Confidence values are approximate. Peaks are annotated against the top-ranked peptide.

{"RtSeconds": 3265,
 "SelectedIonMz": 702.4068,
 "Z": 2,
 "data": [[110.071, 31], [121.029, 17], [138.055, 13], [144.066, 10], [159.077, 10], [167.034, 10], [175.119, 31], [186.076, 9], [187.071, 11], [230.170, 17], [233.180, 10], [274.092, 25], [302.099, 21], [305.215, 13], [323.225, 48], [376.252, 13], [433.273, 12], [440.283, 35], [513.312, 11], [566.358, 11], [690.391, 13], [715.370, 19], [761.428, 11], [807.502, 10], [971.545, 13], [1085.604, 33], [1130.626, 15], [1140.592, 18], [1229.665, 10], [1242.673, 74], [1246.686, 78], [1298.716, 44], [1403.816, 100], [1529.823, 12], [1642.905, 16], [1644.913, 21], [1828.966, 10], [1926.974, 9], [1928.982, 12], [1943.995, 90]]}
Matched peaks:
175.119,y1
971.545,y8
433.273,b1
690.391,b3
761.428,b4
1130.626,b7
1403.816,parent
305.215,tag ion
Putative IDs:
* [+304.2071]-QWAAQQLVR, probability 0.90
Modified residues: a TMTpro tag on the N-terminus; Formula: C57[13C]7H103N17[15N]2O16; Theoretical neutral mass: 1402.8006 Da; Precursor error: -1.1 ppm; Intensity explained: 22%; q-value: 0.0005; Protein match: HECT and RLD domain containing E3 ubiquitin protein ligase family member 1 (Herc1, A0A0G2JTT6); Location: 3393-3401; Protein's organism: Rattus norvegicus; Neutral mass: 1402.799 Da; Residues whose order the peaks leave open: W2-A3, Q5-L7

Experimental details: organism=Rattus norvegicus. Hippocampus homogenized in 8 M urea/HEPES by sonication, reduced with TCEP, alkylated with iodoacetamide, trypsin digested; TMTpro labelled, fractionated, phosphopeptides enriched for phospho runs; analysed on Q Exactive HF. Sample conditions: material: hippocampus; time: aged (70 weeks old at start); tmt mix: ethanol gavage and water gavage rats; fraction: 9. Protease for the digest: trypsin. Acquired on Q Exactive HF.